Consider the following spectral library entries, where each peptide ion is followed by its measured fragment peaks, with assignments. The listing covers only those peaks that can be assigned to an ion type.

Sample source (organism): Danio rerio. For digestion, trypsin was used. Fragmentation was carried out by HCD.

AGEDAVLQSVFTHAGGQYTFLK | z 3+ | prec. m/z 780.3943
187.072=46 (GE internal); 221.129=100 (FT-CO internal); 227.067=10 (ED-H2O internal);
242.150=21 (LQ internal); 243.109=36 (GGQ internal); 245.078=22 (ED internal);
249.124=20 (FT internal); 258.110=24 (b3); 260.198=23 (y2);
286.141=15 (DAV internal); 302.099=33 (GED internal); 355.126=13 (b4-H2O);
373.135=32 (b4); 407.266=17 (y3); 426.164=14 (b5-H2O);
444.174=29 (b5); 508.315=10 (y4); 543.244=14 (b6);
561.293=12 (y10 2+); 611.816=13 (y11 2+); 685.352=14 (y12 2+);
778.400=27 (y14 2+); 833.915=28 (y15-NH3 2+); 842.428=13 (y15 2+);
898.972=42 (y16 2+); 913.481=39 (y8); 948.508=14 (y17 2+);
984.519=54 (y9); 1121.578=38 (y10); 1222.623=26 (y11);
1369.700=34 (y12); 1555.794=16 (y14)
Probability correct: 0.99